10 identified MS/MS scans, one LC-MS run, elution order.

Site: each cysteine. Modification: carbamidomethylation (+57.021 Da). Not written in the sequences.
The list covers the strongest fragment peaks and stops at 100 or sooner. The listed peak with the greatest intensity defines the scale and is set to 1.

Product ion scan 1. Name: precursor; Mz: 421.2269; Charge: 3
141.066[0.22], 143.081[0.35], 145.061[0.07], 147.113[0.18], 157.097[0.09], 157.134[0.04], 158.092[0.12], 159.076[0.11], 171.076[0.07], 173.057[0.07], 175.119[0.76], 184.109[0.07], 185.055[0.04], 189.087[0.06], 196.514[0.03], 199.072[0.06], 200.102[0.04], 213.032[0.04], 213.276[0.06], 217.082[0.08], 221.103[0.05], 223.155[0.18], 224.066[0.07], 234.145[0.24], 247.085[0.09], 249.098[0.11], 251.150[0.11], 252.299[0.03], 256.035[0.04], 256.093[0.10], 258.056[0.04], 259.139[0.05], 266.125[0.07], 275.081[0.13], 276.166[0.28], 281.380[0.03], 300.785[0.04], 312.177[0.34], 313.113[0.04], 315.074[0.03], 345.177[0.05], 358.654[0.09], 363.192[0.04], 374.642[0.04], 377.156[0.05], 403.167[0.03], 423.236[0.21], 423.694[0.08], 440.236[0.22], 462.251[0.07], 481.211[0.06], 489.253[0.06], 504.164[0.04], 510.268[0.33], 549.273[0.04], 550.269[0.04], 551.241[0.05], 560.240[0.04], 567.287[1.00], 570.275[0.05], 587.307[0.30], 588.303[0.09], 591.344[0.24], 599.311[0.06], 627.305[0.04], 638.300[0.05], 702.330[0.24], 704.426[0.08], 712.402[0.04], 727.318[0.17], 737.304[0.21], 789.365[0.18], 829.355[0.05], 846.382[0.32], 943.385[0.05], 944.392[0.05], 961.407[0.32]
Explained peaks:
147.113: y_1
157.097: b_2
234.145: y_2
345.177: y_3-H2O
363.192: y_3
462.251: y_4
489.253: y_8++
549.273: b_10-H2O++
550.269: b_5
599.311: y_5
712.402: y_6
Proposed sequence: GVQHQLHVESK
Certainty: high, 90%
Protein's organism: Rattus norvegicus | Order not fixed by the main ion series: G1-V2, H4-Q5

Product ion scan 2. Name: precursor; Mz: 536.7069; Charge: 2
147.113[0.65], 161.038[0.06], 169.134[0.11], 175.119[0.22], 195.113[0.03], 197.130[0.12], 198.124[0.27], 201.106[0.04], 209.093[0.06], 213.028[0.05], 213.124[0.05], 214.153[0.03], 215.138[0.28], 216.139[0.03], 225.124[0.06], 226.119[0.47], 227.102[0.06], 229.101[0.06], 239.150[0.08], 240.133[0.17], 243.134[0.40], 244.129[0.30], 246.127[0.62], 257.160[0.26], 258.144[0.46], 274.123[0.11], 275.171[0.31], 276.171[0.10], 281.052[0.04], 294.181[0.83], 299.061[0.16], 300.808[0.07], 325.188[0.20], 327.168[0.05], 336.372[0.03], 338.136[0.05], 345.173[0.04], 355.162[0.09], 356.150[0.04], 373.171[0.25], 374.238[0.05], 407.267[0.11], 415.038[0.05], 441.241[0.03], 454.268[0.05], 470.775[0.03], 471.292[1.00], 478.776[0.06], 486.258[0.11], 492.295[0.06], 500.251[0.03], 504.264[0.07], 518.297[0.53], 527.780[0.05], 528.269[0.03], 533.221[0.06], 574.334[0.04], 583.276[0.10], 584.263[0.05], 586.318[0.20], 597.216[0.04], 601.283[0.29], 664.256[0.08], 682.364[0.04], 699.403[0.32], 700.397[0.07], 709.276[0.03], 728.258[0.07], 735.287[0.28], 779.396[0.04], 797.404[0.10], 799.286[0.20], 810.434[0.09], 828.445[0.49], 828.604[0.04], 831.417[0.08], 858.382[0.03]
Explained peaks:
175.119: y_1
246.127: a_2
274.123: b_2
597.216: y_4
664.256: y_5-CH4SO
728.258: y_5
799.286: y_6
Proposed sequence: CIAMCM[Oxidation]DR
Certainty: high, 85%
Alternatives: CIAM[Oxidation]CMDR (very low, 5%)
Protein's organism: Rattus norvegicus | Order not fixed by the main ion series: C1-I2, C5-D7

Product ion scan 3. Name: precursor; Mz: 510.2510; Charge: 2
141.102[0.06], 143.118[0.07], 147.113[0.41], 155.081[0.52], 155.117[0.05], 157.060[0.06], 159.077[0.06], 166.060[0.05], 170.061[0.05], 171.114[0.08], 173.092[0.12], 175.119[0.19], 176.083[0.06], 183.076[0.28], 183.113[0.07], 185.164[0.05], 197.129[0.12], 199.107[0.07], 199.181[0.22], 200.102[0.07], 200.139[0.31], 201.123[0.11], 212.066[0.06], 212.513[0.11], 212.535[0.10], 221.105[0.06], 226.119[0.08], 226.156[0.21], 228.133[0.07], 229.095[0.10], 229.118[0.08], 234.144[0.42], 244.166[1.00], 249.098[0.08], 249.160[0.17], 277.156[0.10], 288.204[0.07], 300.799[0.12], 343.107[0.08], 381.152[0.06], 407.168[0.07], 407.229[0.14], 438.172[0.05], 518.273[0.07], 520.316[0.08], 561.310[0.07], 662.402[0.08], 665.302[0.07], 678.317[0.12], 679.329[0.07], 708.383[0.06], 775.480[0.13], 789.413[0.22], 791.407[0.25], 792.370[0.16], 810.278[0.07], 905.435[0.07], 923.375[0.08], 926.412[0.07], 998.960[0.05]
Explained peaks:
175.119: y_1
212.066: b_2-NH3
229.095: b_2
288.204: y_2
678.317: y_5
791.407: y_6
905.435: y_7
Proposed sequence: NNICTEIR
Certainty: high, 90%
Protein's organism: Rattus norvegicus | Order not fixed by the main ion series: C4-E6

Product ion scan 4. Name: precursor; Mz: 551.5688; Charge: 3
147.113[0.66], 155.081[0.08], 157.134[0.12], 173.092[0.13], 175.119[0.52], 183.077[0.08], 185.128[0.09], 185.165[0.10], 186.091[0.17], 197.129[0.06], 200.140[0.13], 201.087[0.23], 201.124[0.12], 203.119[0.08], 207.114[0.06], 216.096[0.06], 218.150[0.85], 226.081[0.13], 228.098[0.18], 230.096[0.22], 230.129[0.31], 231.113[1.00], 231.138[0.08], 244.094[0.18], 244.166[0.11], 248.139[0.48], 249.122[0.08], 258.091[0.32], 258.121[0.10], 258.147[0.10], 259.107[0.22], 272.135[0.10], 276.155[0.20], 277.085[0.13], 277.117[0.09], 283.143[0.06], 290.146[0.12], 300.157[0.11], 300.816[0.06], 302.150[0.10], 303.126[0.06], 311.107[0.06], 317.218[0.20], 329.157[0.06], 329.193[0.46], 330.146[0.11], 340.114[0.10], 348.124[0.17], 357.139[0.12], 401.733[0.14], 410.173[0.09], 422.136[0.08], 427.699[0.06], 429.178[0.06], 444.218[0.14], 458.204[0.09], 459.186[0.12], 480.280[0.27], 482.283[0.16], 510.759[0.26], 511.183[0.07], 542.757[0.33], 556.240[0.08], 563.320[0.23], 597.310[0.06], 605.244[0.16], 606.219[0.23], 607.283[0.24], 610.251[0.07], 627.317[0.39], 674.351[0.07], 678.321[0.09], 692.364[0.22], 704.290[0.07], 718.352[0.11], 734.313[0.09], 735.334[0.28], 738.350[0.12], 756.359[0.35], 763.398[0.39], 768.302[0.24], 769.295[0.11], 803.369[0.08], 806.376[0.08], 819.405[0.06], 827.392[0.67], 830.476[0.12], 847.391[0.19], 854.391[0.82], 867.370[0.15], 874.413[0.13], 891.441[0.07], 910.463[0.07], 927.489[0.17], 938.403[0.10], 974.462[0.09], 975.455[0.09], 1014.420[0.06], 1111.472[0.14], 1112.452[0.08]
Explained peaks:
175.119: y_1
228.098: b_2
340.114: b_3-NH3
357.139: b_3
427.699: y_7++
482.283: y_4
556.240: y_9++
597.310: y_5
704.290: y_12-H2O++
854.391: y_7
1014.420: y_8
1111.472: y_9
Proposed sequence: [Acetyl]-ANEANPCPCDIGHR
Certainty: high, 90%
Protein's organism: Rattus norvegicus | Order not fixed by the main ion series: A1-N2, A4-N5, P8-C9, I11-H13
Probably mixed in: IFRDGEEAGAYDGPR [z=3] - y_3 329.193, y_4 444.218, y_5 607.283, y_6 678.321, b_6 718.352, y_8 806.376, b_7 847.391, b_9 975.455

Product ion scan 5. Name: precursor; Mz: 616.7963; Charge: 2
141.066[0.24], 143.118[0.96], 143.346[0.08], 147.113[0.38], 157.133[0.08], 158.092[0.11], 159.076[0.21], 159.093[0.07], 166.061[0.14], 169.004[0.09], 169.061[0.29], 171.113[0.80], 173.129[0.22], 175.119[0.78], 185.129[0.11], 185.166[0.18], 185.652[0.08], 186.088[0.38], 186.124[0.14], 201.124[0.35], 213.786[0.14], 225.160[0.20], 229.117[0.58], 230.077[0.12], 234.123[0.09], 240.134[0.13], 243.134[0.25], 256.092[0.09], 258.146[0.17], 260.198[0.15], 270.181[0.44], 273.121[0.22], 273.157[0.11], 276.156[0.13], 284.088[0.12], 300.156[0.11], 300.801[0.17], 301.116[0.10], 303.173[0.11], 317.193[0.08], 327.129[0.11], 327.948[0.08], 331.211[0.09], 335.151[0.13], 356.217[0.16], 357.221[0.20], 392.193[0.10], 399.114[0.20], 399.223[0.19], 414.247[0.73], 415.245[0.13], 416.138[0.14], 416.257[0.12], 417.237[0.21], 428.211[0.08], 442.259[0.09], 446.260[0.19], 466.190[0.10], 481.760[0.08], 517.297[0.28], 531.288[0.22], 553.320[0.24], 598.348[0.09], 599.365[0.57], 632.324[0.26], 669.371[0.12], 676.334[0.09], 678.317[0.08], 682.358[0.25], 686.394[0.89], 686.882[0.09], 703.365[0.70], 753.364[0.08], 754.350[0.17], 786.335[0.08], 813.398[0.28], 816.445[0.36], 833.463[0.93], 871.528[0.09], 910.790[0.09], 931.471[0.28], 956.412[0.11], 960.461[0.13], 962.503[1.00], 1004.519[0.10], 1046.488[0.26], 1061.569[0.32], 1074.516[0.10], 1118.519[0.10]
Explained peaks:
141.066: b_2-H2O
158.092: y_1-NH3
159.076: b_2
175.119: y_1
256.092: b_3-NH3
273.121: b_3
303.173: y_2
416.257: y_3
553.320: y_4
682.358: y_5
813.398: y_6
960.461: y_7
1074.516: y_8
Proposed sequence: SANFMEHIQR
Certainty: high, 90%
Order not fixed by the main ion series: S1-A2
Probably mixed in: ANDDLADAGLEK [z=2] - y_1 147.113, b_2 186.088, y_2 276.156, b_3 301.116, b_4 416.138, y_4 446.260, y_5 517.297, y_6 632.324, y_8 816.445, y_9 931.471

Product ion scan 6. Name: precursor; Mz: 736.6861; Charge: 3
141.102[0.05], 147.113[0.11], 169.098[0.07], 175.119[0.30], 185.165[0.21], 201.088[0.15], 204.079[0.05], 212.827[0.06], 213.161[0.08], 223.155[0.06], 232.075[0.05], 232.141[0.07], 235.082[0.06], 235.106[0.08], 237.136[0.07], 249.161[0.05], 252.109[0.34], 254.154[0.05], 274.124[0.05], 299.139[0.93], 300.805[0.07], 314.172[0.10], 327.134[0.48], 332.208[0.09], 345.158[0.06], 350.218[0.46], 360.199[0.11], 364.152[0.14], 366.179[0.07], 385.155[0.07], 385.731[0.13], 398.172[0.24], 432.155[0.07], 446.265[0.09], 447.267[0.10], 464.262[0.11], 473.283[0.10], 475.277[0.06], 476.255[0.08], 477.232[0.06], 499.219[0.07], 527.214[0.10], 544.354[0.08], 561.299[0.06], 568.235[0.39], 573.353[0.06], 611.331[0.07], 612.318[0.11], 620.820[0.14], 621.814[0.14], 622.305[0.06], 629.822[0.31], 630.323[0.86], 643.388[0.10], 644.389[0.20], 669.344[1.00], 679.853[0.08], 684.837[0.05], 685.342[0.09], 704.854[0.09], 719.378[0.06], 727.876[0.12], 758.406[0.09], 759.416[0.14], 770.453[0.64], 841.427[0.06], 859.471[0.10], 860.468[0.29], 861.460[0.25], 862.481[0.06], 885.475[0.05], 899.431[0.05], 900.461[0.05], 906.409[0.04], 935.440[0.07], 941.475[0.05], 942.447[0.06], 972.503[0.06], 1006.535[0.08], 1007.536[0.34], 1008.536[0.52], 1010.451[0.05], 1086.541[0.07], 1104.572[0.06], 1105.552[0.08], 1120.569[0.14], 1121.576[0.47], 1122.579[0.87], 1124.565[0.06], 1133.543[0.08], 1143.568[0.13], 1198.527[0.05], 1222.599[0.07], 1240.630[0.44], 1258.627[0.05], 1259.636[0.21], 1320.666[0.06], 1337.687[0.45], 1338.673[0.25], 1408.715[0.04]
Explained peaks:
175.119: y_1
299.139: a_2
314.172: int AEL
327.134: b_2
345.158: int LCA
364.152: int YAE
366.179: int PPGN
385.731: y_6++
398.172: b_3
477.232: int YAEL
499.219: a_4
527.214: b_4
544.354: y_4
568.235: int PPGNSD
620.820: y_11++
669.344: y_12++
704.854: y_13++
770.453: y_6
841.427: y_15++
885.475: y_7
941.475: y_17++
972.503: y_8
1086.541: y_9
1143.568: y_10
1222.599: y_11-H2O
1240.630: y_11
1320.666: y_12-NH3
1337.687: y_12
1408.715: y_13
Proposed sequence: YYAELCAPPGNSDPEQLKR
Certainty: very high, 99%
Protein's organism: Rattus norvegicus | Order not fixed by the main ion series: L5-C6, P14-E15, Q16-K18
Probably mixed in: LVHNFTDAVIQGR [z=2] - b_2 213.161, y_2 232.141, b_3 350.218, y_3 360.199, b_4 464.262, y_4 473.283, b_5 611.331, y_6 643.388, y_9 1006.535, y_10 1120.569

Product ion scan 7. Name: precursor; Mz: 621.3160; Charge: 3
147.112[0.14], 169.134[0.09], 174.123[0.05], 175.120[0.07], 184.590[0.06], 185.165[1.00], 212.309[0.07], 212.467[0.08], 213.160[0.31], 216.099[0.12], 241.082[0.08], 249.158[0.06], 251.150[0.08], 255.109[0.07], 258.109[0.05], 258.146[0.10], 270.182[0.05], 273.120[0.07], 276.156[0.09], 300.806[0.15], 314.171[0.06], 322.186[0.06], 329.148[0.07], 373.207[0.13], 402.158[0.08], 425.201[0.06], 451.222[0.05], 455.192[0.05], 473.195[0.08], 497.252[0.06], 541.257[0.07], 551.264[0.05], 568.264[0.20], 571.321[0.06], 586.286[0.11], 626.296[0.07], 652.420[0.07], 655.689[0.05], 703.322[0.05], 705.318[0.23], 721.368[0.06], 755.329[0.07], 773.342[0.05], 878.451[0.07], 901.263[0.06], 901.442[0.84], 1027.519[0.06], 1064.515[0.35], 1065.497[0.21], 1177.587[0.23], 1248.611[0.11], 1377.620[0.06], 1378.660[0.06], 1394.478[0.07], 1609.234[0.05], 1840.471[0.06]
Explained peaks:
147.112: y_1
185.165: a_2
213.160: b_2
216.099: int SQ
255.109: int GSQ-H2O
258.109: int QE
258.146: y_2-H2O
270.182: b_3
273.120: int GSQ
276.156: y_2
314.171: int EAL
329.148: int QEA
451.222: y_7++
497.252: int YPVH
568.264: y_4
626.296: int PVHYE
705.318: y_5
901.442: y_7
1064.515: y_8
1177.587: y_9
1248.611: y_10
Proposed sequence: VLGSQEALYPVHYEEK
Certainty: very high, 99%
Protein's organism: Rattus norvegicus | Order not fixed by the main ion series: V1-L2, S4-E6, P10-V11, Y13-E14

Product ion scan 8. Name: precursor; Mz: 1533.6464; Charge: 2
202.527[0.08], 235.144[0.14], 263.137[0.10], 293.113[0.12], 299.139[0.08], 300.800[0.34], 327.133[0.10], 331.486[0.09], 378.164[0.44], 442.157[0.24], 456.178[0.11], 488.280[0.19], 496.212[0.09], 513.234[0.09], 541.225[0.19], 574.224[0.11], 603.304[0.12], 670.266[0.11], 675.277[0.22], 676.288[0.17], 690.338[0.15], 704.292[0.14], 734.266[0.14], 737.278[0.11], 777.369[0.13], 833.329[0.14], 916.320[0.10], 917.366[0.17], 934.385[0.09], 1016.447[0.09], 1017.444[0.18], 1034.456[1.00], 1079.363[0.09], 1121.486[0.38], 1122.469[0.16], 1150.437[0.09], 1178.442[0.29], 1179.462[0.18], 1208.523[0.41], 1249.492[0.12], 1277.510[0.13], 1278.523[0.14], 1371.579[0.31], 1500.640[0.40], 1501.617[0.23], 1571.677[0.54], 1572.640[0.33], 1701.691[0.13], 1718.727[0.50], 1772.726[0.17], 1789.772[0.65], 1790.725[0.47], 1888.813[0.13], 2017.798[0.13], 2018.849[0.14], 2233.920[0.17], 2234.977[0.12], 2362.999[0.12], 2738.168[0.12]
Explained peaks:
235.144: a_2
263.137: b_2
293.113: int YE
299.139: int YY-CO
327.133: int YY
378.164: b_3
442.157: int YDY
488.280: y_4
513.234: a_4
541.225: b_4
603.304: y_5
675.277: int PCSSDK
690.338: y_6
704.292: b_5
777.369: y_7
833.329: b_6
934.385: b_7
1016.447: y_9-H2O
1017.444: y_9-NH3
1034.456: y_9
1121.486: y_10
1178.442: b_9
1208.523: y_11
1277.510: b_10
1278.523: b_10 M+1
1371.579: y_12
1500.640: y_13
1571.677: y_14
1701.691: y_15-NH3
1718.727: y_15
1772.726: y_16-NH3
1789.772: y_16
1888.813: y_17
2233.920: y_20
2362.999: y_21
Proposed sequence: VYDYYETDEVAFAEYSSPCSSDKQNV
Certainty: very high, 99%
Order not fixed by the main ion series: V1-Y2, D8-E9, P18-C19, K23-V26

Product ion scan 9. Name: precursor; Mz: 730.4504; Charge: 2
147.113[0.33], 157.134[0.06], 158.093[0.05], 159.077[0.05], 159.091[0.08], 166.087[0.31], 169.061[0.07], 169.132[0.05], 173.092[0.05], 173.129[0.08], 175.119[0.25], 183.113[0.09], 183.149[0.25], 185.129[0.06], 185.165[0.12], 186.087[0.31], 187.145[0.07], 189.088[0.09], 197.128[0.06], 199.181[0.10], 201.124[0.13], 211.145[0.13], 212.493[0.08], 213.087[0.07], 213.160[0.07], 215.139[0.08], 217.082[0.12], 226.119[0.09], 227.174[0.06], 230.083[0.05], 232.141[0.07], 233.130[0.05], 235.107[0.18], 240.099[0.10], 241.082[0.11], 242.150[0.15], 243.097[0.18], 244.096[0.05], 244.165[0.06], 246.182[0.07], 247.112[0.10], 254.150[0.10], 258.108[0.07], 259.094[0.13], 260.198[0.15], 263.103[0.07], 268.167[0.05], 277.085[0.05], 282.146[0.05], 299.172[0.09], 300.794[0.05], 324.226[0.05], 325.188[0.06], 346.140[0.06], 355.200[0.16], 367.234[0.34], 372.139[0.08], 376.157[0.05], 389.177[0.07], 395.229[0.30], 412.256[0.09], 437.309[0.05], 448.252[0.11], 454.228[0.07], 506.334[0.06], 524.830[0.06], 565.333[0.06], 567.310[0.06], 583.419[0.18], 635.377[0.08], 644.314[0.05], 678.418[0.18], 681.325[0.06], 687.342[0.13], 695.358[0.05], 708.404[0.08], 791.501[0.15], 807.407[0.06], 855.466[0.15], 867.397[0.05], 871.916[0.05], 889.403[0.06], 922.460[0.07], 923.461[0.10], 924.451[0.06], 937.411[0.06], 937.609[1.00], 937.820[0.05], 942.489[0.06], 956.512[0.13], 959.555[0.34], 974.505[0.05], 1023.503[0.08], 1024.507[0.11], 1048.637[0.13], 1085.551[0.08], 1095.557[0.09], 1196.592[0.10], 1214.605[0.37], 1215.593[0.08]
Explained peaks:
147.113: y_1
169.061: b_2
254.150: a_3
260.198: y_2
282.146: b_3
324.226: int PLL
355.200: int PEK
367.234: a_4
395.229: b_4
412.256: int GLLQ
524.830: y_9-NH3++
565.333: int PEKPL
583.419: y_5
678.418: int PEKPLL
937.609: y_8
956.512: b_9-H2O
1048.637: y_9-NH3
Proposed sequence: [Gln->pyro-Glu]-QGLLQPEKPLLLK
Certainty: very high, 99%
Protein's organism: Rattus norvegicus | Order not fixed by the main ion series: Q1-G2, P6-K8, P9-L11

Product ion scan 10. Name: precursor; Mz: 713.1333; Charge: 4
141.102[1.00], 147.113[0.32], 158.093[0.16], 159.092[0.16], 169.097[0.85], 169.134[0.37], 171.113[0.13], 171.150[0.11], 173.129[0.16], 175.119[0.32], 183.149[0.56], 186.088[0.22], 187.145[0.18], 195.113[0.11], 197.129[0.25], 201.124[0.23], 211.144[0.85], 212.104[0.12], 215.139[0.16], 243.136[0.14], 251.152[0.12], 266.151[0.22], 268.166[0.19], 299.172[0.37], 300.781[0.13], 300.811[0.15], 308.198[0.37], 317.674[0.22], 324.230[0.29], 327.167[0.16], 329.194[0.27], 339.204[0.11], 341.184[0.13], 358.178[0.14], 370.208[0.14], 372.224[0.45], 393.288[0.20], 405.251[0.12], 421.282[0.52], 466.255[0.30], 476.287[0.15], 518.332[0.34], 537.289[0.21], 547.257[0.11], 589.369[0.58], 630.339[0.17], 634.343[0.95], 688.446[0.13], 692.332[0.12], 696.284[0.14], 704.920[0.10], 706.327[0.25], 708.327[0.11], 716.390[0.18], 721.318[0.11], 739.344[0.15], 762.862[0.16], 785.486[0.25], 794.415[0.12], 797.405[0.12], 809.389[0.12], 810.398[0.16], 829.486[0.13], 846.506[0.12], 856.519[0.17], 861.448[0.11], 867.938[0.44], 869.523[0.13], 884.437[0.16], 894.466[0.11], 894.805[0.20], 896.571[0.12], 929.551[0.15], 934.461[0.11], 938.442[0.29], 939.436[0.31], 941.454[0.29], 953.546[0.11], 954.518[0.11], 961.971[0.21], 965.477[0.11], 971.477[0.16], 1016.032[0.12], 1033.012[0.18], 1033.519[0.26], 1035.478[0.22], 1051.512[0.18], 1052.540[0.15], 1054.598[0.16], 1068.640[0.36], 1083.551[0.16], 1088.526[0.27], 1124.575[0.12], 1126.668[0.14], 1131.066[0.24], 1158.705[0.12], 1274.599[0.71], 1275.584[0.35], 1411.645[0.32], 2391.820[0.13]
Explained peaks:
141.102: a_2
158.093: y_1-NH3
169.097: b_2
175.119: y_1
266.151: b_3
268.166: int PVA
308.198: int PPL
317.674: y_6++
324.230: int PLL
329.194: y_3
339.204: int PVAA
405.251: int PPPL
421.282: int PPLL
466.255: y_4
476.287: b_5
518.332: int PPPLL
537.289: y_5
589.369: b_6
634.343: y_6
706.327: y_13++
762.862: y_14++
785.486: b_8
797.405: y_7
810.398: y_15-H2O++
856.519: b_9
867.938: y_16++
884.437: y_8
894.466: y_26+++
894.805: y_26+++ M+1
941.454: y_9
961.971: y_18++
1033.012: y_20++
1033.519: y_20++ M+1
1088.526: y_10
1131.066: y_22++
1274.599: y_12
1411.645: y_13
Proposed sequence: APPPLLPVAASTPILHGEFGSYPAHGPR
Certainty: very high, 99%
Protein's organism: Rattus norvegicus | Order not fixed by the main ion series: A1-P2, P4-L5, P7-V8, S11-T12, P13-I14, G17-E18, G26-P27

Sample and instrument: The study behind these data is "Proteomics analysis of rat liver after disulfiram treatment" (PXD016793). Species of origin: Rattus norvegicus. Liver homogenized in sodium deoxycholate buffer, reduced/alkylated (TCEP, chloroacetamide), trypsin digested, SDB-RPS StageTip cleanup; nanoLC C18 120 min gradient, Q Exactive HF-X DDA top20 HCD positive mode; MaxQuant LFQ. Experimental condition: strain: Sprague-Dawley; material: liver; treatment: none (standard diet alone); dose: 0 mg/kg body weight; medium: standard diet; time: 12 weeks. Peptides were produced with trypsin as the protease. Peptide fragmentation: HCD.